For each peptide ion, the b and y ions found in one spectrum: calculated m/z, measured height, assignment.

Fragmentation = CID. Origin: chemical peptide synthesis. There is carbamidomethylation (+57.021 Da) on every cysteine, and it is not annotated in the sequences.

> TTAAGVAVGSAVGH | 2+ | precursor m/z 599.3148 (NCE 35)
  (203.103, 30) <b2>
  (213.098, 110) <y2>
  (274.140, 50) <b3>
  (312.167, 180) <y3>
  (313.666, 50) <y7²⁺>
  (345.177, 180) <b4>
  (349.185, 70) <y8²⁺>
  (383.204, 230) <y4>
  (398.719, 50) <y9²⁺>
  (402.198, 60) <b5>
  (427.230, 60) <y10²⁺>
  (470.236, 400) <y5>
  (498.267, 230) <y12²⁺>
  (501.267, 320) <b6>
  (527.257, 939) <y6>
  (548.791, 70) <y13²⁺>
  (572.304, 310) <b7>
  (626.326, 460) <y7>
  (671.372, 390) <b8>
  (697.363, 999) <y8>
  (728.394, 210) <b9>
  (796.431, 200) <y9>
  (815.426, 110) <b10>
  (853.453, 410) <y10>
  (886.463, 110) <b11>
  (924.490, 140) <y11>
  (985.531, 100) <b12>
  (995.527, 130) <y12>
  (1042.553, 60) <b13>

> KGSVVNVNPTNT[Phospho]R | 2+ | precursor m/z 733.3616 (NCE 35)
  (372.224, 10) <b4>
  (471.293, 10) <b5>
  (547.753, 20) <y9²⁺>
  (571.224, 30) <y4>
  (640.803, 10) <y11²⁺>
  (668.276, 50) <y5>
  (669.314, 40) <y12²⁺>
  (684.404, 999) <b7>
  (782.319, 30) <y6>
  (798.447, 30) <b8>
  (995.431, 20) <y8>
  (996.547, 10) <b10>
  (1193.567, 20) <y10>

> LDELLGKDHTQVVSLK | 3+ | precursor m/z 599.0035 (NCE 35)
  (229.118, 150) <b2>
  (260.197, 20) <y2>
  (347.229, 60) <y3>
  (358.161, 230) <b3>
  (387.740, 20) <y7²⁺>
  (442.740, 10) <b8²⁺>
  (446.297, 60) <y4>
  (456.269, 70) <y8²⁺>
  (471.245, 190) <b4>
  (511.269, 320) <b9²⁺>
  (513.783, 70) <y9²⁺>
  (545.366, 110) <y5>
  (561.793, 190) <b10²⁺>
  (577.830, 80) <y10²⁺>
  (584.329, 120) <b5>
  (606.341, 170) <y11²⁺>
  (625.822, 20) <b11²⁺>
  (641.350, 10) <b6>
  (662.883, 999) <y12²⁺>
  (673.424, 120) <y6>
  (675.357, 50) <b12²⁺>
  (719.425, 420) <y13²⁺>
  (724.891, 50) <b13²⁺>
  (768.407, 70) <b14²⁺>
  (769.445, 20) <b7>
  (774.472, 320) <y7>
  (783.946, 639) <y14²⁺>
  (824.949, 70) <b15²⁺>
  (841.460, 390) <y15²⁺>
  (884.472, 50) <b8>
  (911.531, 50) <y8>
  (1021.531, 40) <b9>
  (1026.558, 40) <y9>

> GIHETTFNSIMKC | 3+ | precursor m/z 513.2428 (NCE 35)
  (179.048, 70) <y1>
  (276.138, 70) <y4²⁺>
  (307.143, 70) <y2>
  (308.172, 20) <b3>
  (320.158, 70) <b6²⁺>
  (376.675, 260) <y6²⁺>
  (393.693, 180) <b7²⁺>
  (437.214, 90) <b4>
  (438.184, 999) <y3>
  (450.714, 559) <b8²⁺>
  (494.230, 410) <b9²⁺>
  (500.733, 70) <y8²⁺>
  (538.262, 40) <b5>
  (551.268, 709) <y4>
  (615.778, 30) <y10²⁺>
  (616.292, 80) <b11²⁺>
  (638.300, 290) <y5>
  (639.310, 220) <b6>
  (680.340, 130) <b12²⁺>
  (684.308, 20) <y11²⁺>
  (740.850, 20) <y12²⁺>
  (752.343, 170) <y6>
  (786.378, 180) <b7>
  (900.421, 80) <b8>
  (987.453, 40) <b9>

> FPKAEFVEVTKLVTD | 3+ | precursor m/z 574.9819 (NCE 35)
  (235.092, 140) <y2>
  (245.128, 20) <b2>
  (288.174, 50) <y5²⁺>
  (334.161, 20) <y3>
  (360.689, 10) <b6²⁺>
  (373.223, 20) <b3>
  (388.232, 60) <y7²⁺>
  (410.224, 140) <b7²⁺>
  (444.261, 90) <b4>
  (447.245, 60) <y4>
  (452.753, 50) <y8²⁺>
  (474.745, 160) <b8²⁺>
  (502.287, 50) <y9²⁺>
  (524.279, 330) <b9²⁺>
  (638.850, 110) <b11²⁺>
  (640.343, 50) <y11²⁺>
  (676.388, 260) <y6>
  (695.392, 120) <b12²⁺>
  (720.372, 70) <b6>
  (739.909, 30) <y13²⁺>
  (744.927, 999) <b13²⁺>
  (775.456, 160) <y7>
  (788.435, 30) <y14²⁺>
  (795.451, 460) <b14²⁺>
  (819.440, 100) <b7>
  (904.499, 90) <y8>
  (948.483, 100) <b8>